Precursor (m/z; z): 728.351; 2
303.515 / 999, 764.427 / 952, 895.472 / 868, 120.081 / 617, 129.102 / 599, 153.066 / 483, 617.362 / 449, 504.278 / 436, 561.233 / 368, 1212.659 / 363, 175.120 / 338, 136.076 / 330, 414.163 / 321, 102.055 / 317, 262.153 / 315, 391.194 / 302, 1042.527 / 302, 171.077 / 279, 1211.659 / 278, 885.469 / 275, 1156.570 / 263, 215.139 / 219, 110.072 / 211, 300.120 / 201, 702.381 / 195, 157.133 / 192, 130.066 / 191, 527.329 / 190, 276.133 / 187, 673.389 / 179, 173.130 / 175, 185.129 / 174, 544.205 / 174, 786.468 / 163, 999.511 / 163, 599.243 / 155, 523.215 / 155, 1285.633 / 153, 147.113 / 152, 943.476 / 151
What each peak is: 175.120 y1; 262.153 y2; 391.194 y3; 504.278 y4; 617.362 y5; 764.427 y6; 895.472 y7; 1042.527 y8; 1156.570 y9; 1285.633 y10; 171.077 b2; 300.120 b3; 414.163 b4; 561.233 b5; 153.066 b2-H2O; 544.205 b5-NH3; 102.055 E immonium; 120.081 F immonium
Candidate sequences:
* [Delta:H(2)C(2)]-SGENFMFLLESR [90%]
Explained intensity: 56%
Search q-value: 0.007
Protein: Small ribosomal subunit protein uS4 (rpsD, A0ABT6TJJ8)
Residues: 81-92
Residues whose order the peaks leave open: S1-G2

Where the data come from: Species of origin: Cohnella sp. Culture supernatants in LDS buffer, short NuPAGE run, in-gel trypsin digestion; nanoLC C18 110 min gradient on Q Exactive HF-X, positive DDA HCD; MaxQuant LFQ. Sample details: strain: 56 VKM B-36720; genome: JAZDQE000000000; material: culture supernatant (secretome); extract: in-gel tryptic digest. The proteins underwent trypsin digestion. Peptide fragmentation: HCD.